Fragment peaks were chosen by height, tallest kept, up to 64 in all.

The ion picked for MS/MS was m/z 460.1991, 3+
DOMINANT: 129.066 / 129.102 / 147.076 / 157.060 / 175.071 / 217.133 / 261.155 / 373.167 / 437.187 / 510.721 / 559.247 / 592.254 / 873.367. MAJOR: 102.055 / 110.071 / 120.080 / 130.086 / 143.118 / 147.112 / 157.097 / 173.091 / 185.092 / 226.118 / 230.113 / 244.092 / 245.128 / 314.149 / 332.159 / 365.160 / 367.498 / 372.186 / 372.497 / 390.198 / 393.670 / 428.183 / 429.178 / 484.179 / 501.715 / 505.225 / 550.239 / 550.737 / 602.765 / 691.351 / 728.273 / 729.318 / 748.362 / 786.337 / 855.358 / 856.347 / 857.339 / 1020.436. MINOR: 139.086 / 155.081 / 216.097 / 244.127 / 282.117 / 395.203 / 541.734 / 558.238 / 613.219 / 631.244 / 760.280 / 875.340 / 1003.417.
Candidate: SSSPFSGHSDENK
Probability: 99%
PTMs: none; Elemental formula: C56H83N17O24; Mass error: -3.1 ppm; Matched intensity: 76%; Bond coverage: 11 of 12; Observed mass: 1377.575 Da; Residues whose order the peaks leave open: none
Labelled peaks:
mz,ion
102.055,imm E
110.071,imm H
120.080,imm F
129.102,y1-H2O
130.086,y1-NH3
147.076,a2
147.112,y1
157.060,b2-H2O
157.097,int SP-CO
175.071,b2
185.092,int SP
217.133,int PF-CO
244.092,b3-H2O
244.127,y2-NH3
245.128,int PF
261.155,y2
282.117,int SGH
314.149,int SPF-H2O
332.159,int SPF
365.160,y6++
372.186,y3-H2O
373.167,y3-NH3
390.198,y3
393.670,y7++
428.183,y8-H2O++
437.187,y8++
501.715,y9-H2O++
505.225,y4
510.721,y9++
550.239,y10-H2O++
550.737,y10-NH3++
559.247,y10++
592.254,y5
602.765,y11++
729.318,y6
786.337,y7
855.358,y8-H2O
873.367,y8
1003.417,y9-NH3
1020.436,y9

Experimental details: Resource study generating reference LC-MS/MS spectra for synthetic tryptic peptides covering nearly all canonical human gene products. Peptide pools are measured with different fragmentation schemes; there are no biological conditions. Method used for fragmentation: HCD. No biological sample was used; the peptides were synthesised.